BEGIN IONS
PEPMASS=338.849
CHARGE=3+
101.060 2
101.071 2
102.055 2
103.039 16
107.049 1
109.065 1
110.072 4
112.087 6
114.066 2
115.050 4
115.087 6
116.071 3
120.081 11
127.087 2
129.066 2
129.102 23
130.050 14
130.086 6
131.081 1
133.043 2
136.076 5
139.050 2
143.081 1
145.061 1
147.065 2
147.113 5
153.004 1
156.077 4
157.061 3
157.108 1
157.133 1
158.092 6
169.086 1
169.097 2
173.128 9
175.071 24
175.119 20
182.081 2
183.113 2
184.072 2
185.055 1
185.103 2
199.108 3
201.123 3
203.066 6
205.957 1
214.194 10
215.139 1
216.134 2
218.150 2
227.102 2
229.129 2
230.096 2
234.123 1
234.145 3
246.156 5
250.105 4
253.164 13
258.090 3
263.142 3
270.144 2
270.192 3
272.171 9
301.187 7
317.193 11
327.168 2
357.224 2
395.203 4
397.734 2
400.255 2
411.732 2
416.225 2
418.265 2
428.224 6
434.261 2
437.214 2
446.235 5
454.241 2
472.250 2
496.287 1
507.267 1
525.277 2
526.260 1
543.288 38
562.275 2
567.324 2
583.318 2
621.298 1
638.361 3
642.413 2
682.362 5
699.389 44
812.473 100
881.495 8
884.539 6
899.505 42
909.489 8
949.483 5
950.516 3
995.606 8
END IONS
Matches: {"DSLRPEAAR": 0.99}
Bond coverage: 8 of 8
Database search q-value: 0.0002
Fragment matches: 812.473 y7+, 699.389 y6+, 899.505 y8+, 543.288 y5+, 175.071 a2+, 175.119 y1+, 317.193 y3+, 173.128 internal-SL-CO, 881.495 y8-H2O+, 428.224 y4-H2O+, 158.092 y1-NH3+, 115.087 internal-AA-CO, 112.087 Imm-R-NH3, 203.066 b2+, 246.156 y2+, 682.362 y6-NH3+, 446.235 y4+, 201.123 internal-SL, 199.108 internal-PE-CO, 270.192 internal-LR, 263.142 y5-H2O++, 183.113 internal-SL-H2O, 227.102 internal-PE, 229.129 y2-NH3+, 454.241 b4-H2O+, 397.734 y7-H2O++, 102.055 Imm-E, 357.224 internal-SLR, 472.250 b4+, 525.277 y5-H2O+, 496.287 internal-LRPE, 143.081 internal-AA, 526.260 y5-NH3+, 185.055 b2-H2O+, 157.108 y1-H2O+

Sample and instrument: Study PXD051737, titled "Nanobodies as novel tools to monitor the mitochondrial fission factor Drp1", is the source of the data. The sample was sourced from Homo sapiens. Sample conditions: strain: U2OS; material: cell lysate pull-down (bound fraction); extract: nanotrap immunoprecipitation. Digestion: trypsin. Which instrument? Q Exactive HF. Peaks come from MaxQuant's processed lists, in which most multiply charged fragments are given as 1+.